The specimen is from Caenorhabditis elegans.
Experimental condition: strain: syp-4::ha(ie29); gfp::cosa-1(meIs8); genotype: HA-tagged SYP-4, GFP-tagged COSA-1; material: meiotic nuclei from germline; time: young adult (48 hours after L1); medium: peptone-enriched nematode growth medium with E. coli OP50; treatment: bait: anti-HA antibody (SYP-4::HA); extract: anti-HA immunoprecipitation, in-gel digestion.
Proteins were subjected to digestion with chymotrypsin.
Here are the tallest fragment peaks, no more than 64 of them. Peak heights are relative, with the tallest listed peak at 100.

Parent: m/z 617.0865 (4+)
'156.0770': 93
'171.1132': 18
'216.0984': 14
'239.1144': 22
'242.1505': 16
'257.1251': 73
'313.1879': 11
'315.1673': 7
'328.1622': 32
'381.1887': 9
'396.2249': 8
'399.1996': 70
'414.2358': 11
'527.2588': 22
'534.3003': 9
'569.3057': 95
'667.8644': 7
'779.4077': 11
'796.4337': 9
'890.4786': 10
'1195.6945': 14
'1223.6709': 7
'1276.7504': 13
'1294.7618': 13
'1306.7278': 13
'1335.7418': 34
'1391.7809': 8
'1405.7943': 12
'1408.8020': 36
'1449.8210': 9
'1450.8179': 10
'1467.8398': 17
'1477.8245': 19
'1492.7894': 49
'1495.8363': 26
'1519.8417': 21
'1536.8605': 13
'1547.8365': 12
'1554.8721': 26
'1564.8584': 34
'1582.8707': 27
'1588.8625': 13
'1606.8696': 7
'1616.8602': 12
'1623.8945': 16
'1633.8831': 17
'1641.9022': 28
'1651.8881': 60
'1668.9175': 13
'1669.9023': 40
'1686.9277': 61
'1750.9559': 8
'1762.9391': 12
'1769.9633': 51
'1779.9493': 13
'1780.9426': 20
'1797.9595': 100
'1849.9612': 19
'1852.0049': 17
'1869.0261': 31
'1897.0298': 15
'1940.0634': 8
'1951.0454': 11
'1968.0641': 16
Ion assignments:
y_1 +H	156.0770
y_2 +T	257.1251
y_3 +A	328.1622
y_4 +A	399.1996
y_6 +AV	569.3057
y_8 +QV	796.4337
b_5	527.2588
b_10 2+	534.3003
b_11 +K	1195.6945
b_12 +V	1294.7618
b_13 +N	1408.8020
b_14 +S	1495.8363
b_15 +S	1582.8707
b_16 +S	1669.9023
b_17 +Q	1797.9595
b_18 +V	1897.0298
b_19 +A	1968.0641
y_2-H2O	239.1144
y_4-H2O	381.1887
y_8-NH3	779.4077
b_12-H2O	1276.7504
b_13-NH3	1391.7809
b_14-H2O	1477.8245
b_15-H2O	1564.8584
b_16-H2O	1651.8881
b_17-H2O	1779.9493
b_17-NH3	1780.9426
b_17-H2O 2+	890.4786
b_19-NH3	1951.0454
a_14	1467.8398
a_15	1554.8721
a_16	1641.9022
a_17	1769.9633
a_18	1869.0261
a_19	1940.0634
int VA	171.1132
int SQ	216.0984
int AVA	242.1505
int AVAA	313.1879
int SQV	315.1673
Peptide: APSRDLTVRAKVNSSSQVAVAATH (very strong)
Intensity explained: 74%; Bonds covered: 15 of 23; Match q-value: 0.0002; Protein: Probable voltage-dependent anion-selective channel (vdac-1, Q21752); Taxon: Caenorhabditis elegans; Termini: one end was not made by the enzyme; Residues the ladder does not order: A1-D5, L6-A10